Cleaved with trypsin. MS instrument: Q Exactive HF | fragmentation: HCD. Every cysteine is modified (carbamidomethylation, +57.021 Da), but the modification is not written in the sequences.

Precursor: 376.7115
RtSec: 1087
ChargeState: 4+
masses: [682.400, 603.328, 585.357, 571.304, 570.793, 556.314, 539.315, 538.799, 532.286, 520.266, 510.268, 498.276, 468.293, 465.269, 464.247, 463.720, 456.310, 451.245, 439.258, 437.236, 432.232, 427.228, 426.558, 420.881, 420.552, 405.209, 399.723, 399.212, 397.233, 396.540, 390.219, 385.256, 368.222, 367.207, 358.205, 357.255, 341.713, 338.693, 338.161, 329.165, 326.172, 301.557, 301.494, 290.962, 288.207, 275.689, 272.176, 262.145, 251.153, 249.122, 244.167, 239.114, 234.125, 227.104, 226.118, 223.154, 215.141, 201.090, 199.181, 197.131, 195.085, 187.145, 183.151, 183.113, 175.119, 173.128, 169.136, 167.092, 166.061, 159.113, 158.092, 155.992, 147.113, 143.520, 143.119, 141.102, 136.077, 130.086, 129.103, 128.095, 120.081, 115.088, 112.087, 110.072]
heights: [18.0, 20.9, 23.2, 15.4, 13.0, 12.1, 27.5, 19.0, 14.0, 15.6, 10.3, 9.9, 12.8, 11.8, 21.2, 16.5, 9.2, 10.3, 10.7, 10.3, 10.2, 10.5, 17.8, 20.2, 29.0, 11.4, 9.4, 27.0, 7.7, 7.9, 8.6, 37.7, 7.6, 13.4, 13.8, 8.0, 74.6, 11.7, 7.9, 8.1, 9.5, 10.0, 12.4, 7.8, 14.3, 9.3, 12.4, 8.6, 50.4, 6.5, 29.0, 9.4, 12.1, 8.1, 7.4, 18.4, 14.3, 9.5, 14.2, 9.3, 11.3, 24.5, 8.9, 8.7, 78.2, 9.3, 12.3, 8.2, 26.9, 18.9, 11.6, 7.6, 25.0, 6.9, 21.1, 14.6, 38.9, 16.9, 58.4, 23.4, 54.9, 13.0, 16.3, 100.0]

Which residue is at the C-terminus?
Residue: arginine (R).

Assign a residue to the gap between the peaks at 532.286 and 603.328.
Gap: 71.042 | Match: alanine (A) | Residue mass: 71.037

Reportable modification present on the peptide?
Reportable modification: yes; oxidation on M10.

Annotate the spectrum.
  110.072 Imm-H
  112.087 Imm-R-NH3
  158.092 y1-NH3
  175.119 y1
  199.181 a2
  288.207 y2
  367.207 y7-CH4SO^2
  385.256 y3
  399.212 y7^2
  426.558 y11^3
  451.245 b8^2
  463.720 y8^2
  464.247 y12^3
  468.293 y4-CH4SO
  520.266 y9^2
  532.286 y4
  538.799 y10-CH4SO^2
  570.793 y10^2
  603.328 y5

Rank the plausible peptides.
* LLHTLEGHAM(ox)PIR, 0.99

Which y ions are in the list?
y1, y2, y3, y4, y5, y7, y8, y9, y10, y11 and y12.

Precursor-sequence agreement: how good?
Referenced to the computed m/z of 376.7080, the error is +9.4 ppm.

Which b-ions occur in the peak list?
b8.